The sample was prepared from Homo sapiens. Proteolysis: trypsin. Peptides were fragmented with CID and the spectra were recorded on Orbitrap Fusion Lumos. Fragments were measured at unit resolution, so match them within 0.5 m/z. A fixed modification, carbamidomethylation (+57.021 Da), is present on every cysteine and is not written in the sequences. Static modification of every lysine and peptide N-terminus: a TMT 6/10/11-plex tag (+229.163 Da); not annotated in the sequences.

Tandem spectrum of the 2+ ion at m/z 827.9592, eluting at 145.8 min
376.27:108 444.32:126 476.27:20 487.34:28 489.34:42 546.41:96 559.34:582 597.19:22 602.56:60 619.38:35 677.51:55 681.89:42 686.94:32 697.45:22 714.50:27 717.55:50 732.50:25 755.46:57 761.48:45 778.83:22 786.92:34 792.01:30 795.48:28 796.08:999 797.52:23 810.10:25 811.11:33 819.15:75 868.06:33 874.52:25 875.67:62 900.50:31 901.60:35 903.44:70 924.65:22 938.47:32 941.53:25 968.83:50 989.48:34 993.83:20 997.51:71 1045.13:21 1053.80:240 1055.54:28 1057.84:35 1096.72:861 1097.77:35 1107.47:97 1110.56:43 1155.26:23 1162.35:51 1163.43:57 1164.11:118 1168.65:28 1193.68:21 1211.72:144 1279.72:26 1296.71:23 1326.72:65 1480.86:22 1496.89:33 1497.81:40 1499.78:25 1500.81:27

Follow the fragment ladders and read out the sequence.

Precursor neutral mass is 1653.904 Da (m/z 827.9592, charge state 2+).

Starting from water plus a proton (19.018), the y series reads from the C-terminus:
y ion 487.34: +468.32 = an unread stretch
y ion 714.50: +227.16 = a gap consistent with A + R, or L/I + N, or Q + V
y ion 900.50: +186.00 = W
y ion 1096.72: +196.22 = a gap consistent with P + V
y ion 1211.72: +115.00 = D
y ion 1326.72: +115.00 = D
MH+ minus the last y ion: 328.19 = V with the terminal +229.16

The b ladder begins at 1.007 (a proton) and is read from the N-terminus:
b2 444.32: +443.31 = a gap consistent with D + V, or L/I + T, after taking off the terminal +229.16
b3 559.34: +115.02 = D
b5 755.46: +196.12 = a gap consistent with P + V
b6 941.53: +186.07 = W
b7 1055.54: +114.01 = N
b8 1168.65: +113.11 = L/I
b9 1296.71: +128.06 = Q
b11 1480.86: +184.15 = a gap consistent with A + L/I, or P + S
From the final b ion to the full peptide (MH+, water subtracted): 156.04 = R

Combined: VDD<gap 196.12>WNLQ<gap 184.15>R. These steps give only the mass of each gap. Mass does not tell L from I, so L stands for either.

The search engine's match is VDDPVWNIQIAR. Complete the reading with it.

196.12 = PV (calculated 196.121)
184.15 = IA (calculated 184.121)
Peptide mass: 1653.904 Da (calculated).

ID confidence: 0.99
Labelled peaks: 1096.72 [y9], 559.34 [b3], 1211.72 [y10], 444.32 [b2], 1326.72 [y11], 755.46 [b5], 1097.77 [y9 M+1], 900.50 [y7], 1055.54 [b7], 1168.65 [b8], 487.34 [y4], 714.50 [y6], 1279.72 [b9-NH3], 941.53 [b6], 1296.71 [b9], 697.45 [y6-NH3], 1480.86 [b11], 1193.68 [y10-H2O]